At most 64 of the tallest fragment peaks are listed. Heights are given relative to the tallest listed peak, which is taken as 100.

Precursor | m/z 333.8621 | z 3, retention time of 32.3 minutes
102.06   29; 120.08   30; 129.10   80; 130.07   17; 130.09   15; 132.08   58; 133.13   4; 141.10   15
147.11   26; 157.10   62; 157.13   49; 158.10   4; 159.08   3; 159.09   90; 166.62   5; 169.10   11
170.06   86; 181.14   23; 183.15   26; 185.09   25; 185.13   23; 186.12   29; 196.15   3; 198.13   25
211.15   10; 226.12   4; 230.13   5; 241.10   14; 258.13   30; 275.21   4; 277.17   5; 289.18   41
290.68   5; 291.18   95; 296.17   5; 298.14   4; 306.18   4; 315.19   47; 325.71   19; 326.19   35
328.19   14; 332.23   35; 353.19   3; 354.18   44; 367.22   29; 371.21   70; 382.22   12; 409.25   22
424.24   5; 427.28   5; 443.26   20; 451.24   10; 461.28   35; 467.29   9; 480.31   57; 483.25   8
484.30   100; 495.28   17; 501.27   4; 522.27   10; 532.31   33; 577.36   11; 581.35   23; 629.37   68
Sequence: WAIPAEGKK
Estimated confidence: 99%
Mods: none | Elemental formula: C47H74N12O12 | Theoretical neutral mass: 998.5549 Da | Error: +9.5 ppm | Intensity explained: 36% | Cleavages seen: 7 of 8 | Source protein: Mitochondrial thiamine pyrophosphate carrier (SLC25A19, Q9HC21) | Protein's organism: Homo sapiens | Order not shown by the fragments: W1-A2
Peak annotations:
ion	m/z
Imm-E	102.06
y1-H2O	129.10
y1-NH3	130.09
y1	147.11
Imm-W	159.09
y3++	166.62
a2	230.13
b2	258.13
y2	275.21
internal PAE	298.14
y6-H2O++	306.18
y6++	315.19
precursor-NH3+++	328.19
y3	332.23
b3	371.21
y4-H2O	443.26
y4	461.28
y5	532.31
y6	629.37

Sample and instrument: Sample origin: Homo sapiens. Recorded for this sample: extract: whole proteome; method: triplex SILAC (light/medium/heavy), basic reversed-phase fractionation, Q Exactive; silac mix: light lenalidomide 1 uM, medium lenalidomide 10 uM, heavy DMSO; fraction: 01. The peptides result from digestion with trypsin. The fragmentation method was HCD.